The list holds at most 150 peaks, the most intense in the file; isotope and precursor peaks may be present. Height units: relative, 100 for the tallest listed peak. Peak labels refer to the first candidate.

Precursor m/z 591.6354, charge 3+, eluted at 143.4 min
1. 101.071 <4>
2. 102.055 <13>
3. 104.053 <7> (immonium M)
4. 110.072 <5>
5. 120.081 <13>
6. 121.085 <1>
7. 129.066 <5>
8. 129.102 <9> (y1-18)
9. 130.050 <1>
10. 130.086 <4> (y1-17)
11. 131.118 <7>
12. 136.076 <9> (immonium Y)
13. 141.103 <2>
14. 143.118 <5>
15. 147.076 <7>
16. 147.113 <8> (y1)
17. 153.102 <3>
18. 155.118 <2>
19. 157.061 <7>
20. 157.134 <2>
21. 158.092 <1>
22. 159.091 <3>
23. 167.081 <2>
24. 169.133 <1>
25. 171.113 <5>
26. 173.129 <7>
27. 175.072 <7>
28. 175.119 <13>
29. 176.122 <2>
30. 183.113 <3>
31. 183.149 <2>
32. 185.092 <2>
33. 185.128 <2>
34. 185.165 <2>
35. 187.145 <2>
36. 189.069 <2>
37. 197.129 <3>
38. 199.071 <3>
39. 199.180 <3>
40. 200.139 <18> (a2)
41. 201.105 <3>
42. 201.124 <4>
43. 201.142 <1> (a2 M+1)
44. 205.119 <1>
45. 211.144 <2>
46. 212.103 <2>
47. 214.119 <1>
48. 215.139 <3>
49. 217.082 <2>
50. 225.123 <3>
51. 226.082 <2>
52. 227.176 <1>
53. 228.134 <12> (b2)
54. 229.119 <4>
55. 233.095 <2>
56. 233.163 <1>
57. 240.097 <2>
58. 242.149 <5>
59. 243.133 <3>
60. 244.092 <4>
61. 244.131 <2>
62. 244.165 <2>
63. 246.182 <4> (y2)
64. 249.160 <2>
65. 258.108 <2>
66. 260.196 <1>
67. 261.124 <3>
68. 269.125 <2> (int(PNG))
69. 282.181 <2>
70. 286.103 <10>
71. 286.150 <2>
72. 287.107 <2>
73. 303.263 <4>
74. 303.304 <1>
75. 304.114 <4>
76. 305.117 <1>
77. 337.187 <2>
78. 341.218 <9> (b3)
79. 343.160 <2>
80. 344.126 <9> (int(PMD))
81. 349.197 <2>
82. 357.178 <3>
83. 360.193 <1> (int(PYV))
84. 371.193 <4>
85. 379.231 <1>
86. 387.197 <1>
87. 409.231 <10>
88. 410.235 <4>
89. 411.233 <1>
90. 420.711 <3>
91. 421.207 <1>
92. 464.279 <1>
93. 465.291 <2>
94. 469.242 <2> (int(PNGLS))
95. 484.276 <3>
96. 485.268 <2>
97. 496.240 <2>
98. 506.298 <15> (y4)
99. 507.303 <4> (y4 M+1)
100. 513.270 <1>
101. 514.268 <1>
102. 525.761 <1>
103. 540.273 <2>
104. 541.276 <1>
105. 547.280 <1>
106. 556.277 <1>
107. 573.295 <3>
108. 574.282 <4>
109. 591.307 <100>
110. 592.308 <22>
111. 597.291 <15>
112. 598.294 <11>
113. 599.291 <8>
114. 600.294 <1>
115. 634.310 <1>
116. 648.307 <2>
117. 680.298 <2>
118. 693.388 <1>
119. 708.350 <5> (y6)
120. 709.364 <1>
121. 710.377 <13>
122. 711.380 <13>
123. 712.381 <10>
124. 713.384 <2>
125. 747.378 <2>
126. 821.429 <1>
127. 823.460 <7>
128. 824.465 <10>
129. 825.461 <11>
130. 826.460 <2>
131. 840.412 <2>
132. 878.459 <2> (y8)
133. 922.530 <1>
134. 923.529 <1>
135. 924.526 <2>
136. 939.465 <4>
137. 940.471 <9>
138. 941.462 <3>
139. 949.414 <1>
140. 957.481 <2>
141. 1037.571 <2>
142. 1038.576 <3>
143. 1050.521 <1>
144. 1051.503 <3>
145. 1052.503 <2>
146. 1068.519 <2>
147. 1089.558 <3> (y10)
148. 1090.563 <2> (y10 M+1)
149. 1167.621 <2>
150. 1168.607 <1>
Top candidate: NLIPMDPNGLSDPYVK
ID confidence: 99%
PTMs: none | Formula: C79H125N19O25S | Share of listed intensity explained: 18% | Bond coverage: 8 of 15
Probably mixed in: SSEMGIENVILGMPHR/3 at m/z 590.63, with 175.07 b2 | 175.12 y1 | 304.11 b3 | 409.23 y3 | 540.27 y4 | 597.29 y5 | 710.38 y6 | 823.46 y7 | 922.53 y8

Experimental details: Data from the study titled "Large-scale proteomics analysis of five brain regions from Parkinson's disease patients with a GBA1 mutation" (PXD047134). The biological material was derived from Homo sapiens. Experimental condition: material: brain tissue; clinical group: idiopathic Parkinson's disease. Digestion of the proteins employed trypsin. Fragment spectra were generated by HCD and measured on Q Exactive HF.